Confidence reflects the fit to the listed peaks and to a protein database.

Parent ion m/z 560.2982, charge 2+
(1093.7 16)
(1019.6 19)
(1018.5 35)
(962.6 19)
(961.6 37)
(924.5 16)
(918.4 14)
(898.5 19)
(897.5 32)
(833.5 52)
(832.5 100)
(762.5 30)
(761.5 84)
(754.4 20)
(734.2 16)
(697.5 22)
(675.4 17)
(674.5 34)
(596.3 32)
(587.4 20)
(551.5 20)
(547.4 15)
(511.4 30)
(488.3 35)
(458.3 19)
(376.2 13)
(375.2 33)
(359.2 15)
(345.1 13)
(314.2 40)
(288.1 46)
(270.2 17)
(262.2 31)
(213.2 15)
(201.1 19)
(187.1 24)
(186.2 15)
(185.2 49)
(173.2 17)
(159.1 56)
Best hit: TGEASSVLIDK
Est. probability: 99%
Monoisotopic mass: 1118.5819 Da | Bonds covered: 9 of 10
Peak labels: b2 at 159.1; y2 at 262.2; b3-H2O at 270.2; b3 at 288.1; b4 at 359.2; y3 at 375.2; y4 at 488.3; precursor-H2O^2 at 551.5; y5 at 587.4; y6 at 674.5; y6+i at 675.4; y7 at 761.5; y7+i at 762.5; y8 at 832.5; y8+i at 833.5; y9 at 961.6; y9+i at 962.6; y10 at 1018.5; y10+i at 1019.6

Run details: The protein sample was treated with trypsin for digestion. Fragmentation by HCD; spectra measured on Orbitrap Fusion Lumos. Fragment tolerance: 0.5 m/z.